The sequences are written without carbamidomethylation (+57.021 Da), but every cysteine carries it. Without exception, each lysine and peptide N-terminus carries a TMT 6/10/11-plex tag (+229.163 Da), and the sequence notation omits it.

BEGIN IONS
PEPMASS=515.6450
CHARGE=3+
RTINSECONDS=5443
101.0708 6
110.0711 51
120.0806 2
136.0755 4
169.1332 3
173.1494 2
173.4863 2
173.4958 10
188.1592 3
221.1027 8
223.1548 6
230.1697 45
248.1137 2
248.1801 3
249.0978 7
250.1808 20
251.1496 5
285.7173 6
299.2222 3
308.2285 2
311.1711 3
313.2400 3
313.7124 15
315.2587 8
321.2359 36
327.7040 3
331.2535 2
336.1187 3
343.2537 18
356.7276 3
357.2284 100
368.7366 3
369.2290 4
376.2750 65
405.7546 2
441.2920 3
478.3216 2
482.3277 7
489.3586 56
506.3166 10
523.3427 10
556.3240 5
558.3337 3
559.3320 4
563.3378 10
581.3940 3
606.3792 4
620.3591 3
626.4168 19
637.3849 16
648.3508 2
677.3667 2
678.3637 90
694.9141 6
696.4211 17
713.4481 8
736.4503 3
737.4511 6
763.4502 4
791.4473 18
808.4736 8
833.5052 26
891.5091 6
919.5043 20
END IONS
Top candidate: LYGDLQHLK
Probability: 0.99
Lower-ranked matches: none found
Modifications: only the fixed ones
Molecular formula: C66[13C]8H119N15[15N]2O18
Error: +0.2 ppm
Bond coverage: 8 of 8
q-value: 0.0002
Neutral mass: 1543.913 Da
Order taken from the database: none
Ions assigned: imm Q 101.07, imm H 110.07, imm Y 136.08, internal-HL-CO 223.15, whole tag 230.17, internal-HL 251.15, y3++ 313.71, a1+ 315.26, internal-YGD 336.12, b1+ 343.25, y4-NH3++ 369.23, y1+ 376.28, a2+ 478.32, y2+ 489.36, b2+ 506.32, b3+ 563.34, y3+ 626.42, b4+ 678.36, y4-NH3+ 737.45, a5+ 763.45, b5+ 791.45, a6+ 891.51, b6+ 919.50
Probably mixed in: LRVDPVNFK/3 at m/z 515.99, with y2+ 523.34, y3+ 637.38, b4+ 713.45, y4+ 736.45, y5+ 833.51

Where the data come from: The sample was sourced from Sus scrofa domesticus. Recorded for this sample: strain: Large White; material: myocardial tissue. Enzyme: trypsin. Tandem mass spectra were obtained on Orbitrap Fusion by means of HCD fragmentation.